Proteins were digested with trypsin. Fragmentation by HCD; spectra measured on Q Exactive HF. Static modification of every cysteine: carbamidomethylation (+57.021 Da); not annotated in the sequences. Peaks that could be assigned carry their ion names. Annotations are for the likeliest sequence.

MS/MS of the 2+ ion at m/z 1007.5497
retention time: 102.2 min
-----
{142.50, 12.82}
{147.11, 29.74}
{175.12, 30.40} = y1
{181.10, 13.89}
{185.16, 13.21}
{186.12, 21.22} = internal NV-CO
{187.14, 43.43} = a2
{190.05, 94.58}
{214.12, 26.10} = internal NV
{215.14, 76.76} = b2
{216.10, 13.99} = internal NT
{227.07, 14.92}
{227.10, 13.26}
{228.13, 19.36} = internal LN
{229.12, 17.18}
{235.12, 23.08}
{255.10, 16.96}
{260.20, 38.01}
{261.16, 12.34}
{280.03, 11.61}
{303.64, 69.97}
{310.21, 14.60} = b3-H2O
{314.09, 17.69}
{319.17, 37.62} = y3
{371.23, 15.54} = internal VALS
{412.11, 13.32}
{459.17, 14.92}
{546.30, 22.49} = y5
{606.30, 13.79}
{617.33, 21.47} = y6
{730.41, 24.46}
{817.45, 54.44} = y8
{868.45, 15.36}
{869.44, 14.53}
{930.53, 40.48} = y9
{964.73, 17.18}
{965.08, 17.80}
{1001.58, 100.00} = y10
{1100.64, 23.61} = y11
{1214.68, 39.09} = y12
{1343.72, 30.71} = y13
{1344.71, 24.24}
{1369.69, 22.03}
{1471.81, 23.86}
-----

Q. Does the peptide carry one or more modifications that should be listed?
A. Negative.

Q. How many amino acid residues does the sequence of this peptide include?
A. Residue count: 19.

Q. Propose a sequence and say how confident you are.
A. TLLNTQENVALSLANISGR (confidence 99%)